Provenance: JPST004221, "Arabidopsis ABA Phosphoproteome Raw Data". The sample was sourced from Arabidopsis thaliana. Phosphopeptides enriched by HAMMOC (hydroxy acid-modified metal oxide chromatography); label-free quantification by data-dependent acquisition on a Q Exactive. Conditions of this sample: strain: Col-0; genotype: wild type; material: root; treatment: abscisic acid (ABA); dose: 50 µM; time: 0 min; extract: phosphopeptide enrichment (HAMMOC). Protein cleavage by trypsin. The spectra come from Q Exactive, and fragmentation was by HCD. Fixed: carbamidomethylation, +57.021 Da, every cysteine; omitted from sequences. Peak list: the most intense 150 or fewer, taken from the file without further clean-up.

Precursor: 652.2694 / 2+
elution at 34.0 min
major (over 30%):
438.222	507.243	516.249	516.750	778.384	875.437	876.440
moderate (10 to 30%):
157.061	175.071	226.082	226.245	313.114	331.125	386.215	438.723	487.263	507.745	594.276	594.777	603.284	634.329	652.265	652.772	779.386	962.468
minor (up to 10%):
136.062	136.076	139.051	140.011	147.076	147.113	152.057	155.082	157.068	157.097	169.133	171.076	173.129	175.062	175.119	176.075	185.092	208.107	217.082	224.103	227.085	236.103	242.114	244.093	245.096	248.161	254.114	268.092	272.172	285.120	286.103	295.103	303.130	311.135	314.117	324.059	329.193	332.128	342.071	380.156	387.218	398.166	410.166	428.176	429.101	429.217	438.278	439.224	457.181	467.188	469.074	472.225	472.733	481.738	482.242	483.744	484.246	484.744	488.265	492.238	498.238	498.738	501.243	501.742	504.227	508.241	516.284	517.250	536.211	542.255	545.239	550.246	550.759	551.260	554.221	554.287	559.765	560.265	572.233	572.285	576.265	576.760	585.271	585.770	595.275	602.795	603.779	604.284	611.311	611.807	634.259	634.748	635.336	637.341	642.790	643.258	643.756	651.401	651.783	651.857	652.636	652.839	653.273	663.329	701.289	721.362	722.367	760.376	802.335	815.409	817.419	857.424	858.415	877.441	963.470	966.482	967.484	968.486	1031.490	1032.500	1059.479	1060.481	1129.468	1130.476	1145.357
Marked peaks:
175.119  y1 +R
272.172  y2 +P
329.193  y3 +G
386.215  y4 +G
487.263  y5 +T
634.329  y6 +F
721.362  y7 +S
778.384  y8 +G
875.437  y9 +P
438.222  y9++
962.468  y10 +S
481.738  y10++
1129.468  y11 +S[+79.9663]
175.071  b2 +SS
342.071  b3 +S[+79.9663]
429.101  b4 +S
760.376  y8-H2O
857.424  y9-H2O
858.415  y9-NH3
429.217  y9-H2O++
472.733  y10-H2O++
1031.490  y11-H3PO4
516.249  y11-H3PO4++
559.765  y12-H3PO4++
157.061  b2-H2O
244.093  b3-H3PO4
324.059  b3-H2O
331.125  b4-H3PO4
428.176  b5-H3PO4
572.233  b7-H3PO4
147.076  a2
603.284  prec-H3PO4++
643.258  prec-H2O++
652.265  prec++
155.082  PG internal
157.097  SP-CO internal
185.092  SP internal
224.103  SPG-H2O internal
242.114  SPG internal
176.075  b2 isotope
245.096  b3-H3PO4 isotope
332.128  b4-H3PO4 isotope
387.218  y4 isotope
438.723  y9++ isotope
439.224  y9++ 2nd isotope
482.242  y10++ isotope
488.265  y5 isotope
516.750  y11-H3PO4++ isotope
517.250  y11-H3PO4++ 2nd isotope
560.265  y12-H3PO4++ isotope
635.336  y6 isotope
643.756  prec-H2O++ isotope
652.772  prec++ isotope
653.273  prec++ 2nd isotope
722.367  y7 isotope
779.386  y8 isotope
876.440  y9 isotope
877.441  y9 2nd isotope
963.470  y10 isotope
1032.500  y11-H3PO4 isotope
1130.476  y11 isotope
Possible peptides: {"SSS[+79.9663]SPGSFTGGPR": "98%"}
Matched intensity: 69% | Backbone bonds with an ion: 11 of 12 | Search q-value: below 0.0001 | Order not shown by the fragments: none